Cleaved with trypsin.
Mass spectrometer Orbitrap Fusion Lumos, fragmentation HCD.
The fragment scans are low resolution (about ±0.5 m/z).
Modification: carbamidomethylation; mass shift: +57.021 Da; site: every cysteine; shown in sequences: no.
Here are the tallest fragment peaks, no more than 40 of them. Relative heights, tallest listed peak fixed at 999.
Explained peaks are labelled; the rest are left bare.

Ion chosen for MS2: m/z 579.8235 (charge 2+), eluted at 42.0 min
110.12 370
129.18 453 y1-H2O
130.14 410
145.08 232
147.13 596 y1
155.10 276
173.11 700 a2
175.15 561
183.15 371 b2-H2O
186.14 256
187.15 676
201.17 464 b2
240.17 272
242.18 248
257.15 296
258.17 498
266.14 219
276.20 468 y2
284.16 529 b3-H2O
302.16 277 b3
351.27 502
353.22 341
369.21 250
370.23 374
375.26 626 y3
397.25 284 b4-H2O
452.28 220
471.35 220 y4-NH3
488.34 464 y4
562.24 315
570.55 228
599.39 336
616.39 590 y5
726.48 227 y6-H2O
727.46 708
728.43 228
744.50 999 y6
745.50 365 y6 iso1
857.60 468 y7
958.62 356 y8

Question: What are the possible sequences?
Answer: EATLQQIVEK
P(correct): 99%
Other candidates: none in contention

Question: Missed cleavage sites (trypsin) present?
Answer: Zero missed sites.

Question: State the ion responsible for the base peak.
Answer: m/z 744.50 is due to y6, that is, the last 6 residues (QQIVEK), charge 1+.

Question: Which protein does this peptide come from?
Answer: 2-oxoglutarate dehydrogenase subunit, putative (Tb11.47.0004, Q387A7), residues 174 to 183.

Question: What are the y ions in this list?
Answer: y1, y2, y3, y4, y5, y6, y7 and y8.